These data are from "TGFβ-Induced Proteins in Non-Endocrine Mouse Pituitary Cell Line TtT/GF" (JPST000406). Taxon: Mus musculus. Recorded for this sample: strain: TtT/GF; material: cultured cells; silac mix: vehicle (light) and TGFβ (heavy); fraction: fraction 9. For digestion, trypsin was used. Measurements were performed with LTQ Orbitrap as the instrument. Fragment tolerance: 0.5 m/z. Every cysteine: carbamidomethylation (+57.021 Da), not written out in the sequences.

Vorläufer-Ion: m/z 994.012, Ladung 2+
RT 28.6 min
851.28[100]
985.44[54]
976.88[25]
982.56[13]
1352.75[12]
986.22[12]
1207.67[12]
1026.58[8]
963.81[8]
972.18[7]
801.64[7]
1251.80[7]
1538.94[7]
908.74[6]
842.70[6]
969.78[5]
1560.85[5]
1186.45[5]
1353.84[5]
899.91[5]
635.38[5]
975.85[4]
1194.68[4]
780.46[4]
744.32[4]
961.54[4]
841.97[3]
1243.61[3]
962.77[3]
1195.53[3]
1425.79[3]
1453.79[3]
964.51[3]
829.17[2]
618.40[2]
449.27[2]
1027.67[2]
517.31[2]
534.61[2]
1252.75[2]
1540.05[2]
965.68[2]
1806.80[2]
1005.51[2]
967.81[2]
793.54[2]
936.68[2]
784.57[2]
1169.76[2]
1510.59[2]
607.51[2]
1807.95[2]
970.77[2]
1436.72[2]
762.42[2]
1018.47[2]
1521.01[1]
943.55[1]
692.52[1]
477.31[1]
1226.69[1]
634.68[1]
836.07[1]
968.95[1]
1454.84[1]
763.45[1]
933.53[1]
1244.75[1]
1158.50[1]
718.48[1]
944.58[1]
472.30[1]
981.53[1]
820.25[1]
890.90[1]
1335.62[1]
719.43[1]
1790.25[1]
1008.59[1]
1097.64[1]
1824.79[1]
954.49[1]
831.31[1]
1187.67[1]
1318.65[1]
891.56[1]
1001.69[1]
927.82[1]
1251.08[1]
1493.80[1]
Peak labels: b(4) = 449.27, y(6)-NH3 = 517.31, b(6)-NH3 = 618.40, b(6) = 635.38, y(8) = 744.32, y(9) = 801.64, y(19)-H2O^2 = 841.97, y(19)^2 = 851.28, y(20)^2 = 908.74, b(10) = 961.54, y(11) = 969.78, y(11) isotope = 970.77, precursor-H2O^2 = 985.44, y(12) = 1026.58, y(12) isotope = 1027.67, b(13) = 1186.45, y(14) = 1194.68, y(14) isotope = 1195.53, b(14) = 1243.61, b(14) isotope = 1244.75, y(15) = 1251.80, y(15) isotope = 1252.75, y(16) = 1352.75, y(16) isotope = 1353.84, a(16) = 1425.79, b(16) = 1453.79, b(16) isotope = 1454.84, y(18) = 1538.94, y(18) isotope = 1540.05
Sequence: NGDR(+6)GETGPAGPAGPIGPAGAR(+6)
How sure: firm
Source protein: Collagen alpha-1(I) chain (Col1a1, P11087) | Residues: 1052-1073 | Neutral mass: 1986.009 Da